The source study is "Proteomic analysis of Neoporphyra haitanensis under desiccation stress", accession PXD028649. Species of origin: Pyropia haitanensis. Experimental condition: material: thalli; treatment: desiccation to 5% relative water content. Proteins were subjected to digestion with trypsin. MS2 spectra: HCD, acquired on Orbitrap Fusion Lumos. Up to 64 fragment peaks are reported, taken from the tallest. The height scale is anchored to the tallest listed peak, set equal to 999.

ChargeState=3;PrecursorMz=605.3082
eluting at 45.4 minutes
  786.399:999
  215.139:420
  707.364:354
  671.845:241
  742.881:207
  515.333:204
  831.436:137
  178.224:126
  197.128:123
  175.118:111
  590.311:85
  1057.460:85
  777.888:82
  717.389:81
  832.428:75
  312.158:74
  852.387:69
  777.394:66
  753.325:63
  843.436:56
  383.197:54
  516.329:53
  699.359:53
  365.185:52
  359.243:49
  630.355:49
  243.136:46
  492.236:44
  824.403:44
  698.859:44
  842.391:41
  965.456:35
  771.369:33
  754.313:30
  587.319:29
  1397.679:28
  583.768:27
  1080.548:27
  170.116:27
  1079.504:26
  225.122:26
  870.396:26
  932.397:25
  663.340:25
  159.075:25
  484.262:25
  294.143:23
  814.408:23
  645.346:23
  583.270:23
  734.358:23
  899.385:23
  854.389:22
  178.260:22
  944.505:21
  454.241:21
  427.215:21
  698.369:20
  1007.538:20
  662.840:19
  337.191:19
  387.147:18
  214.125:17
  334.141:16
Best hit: no confident match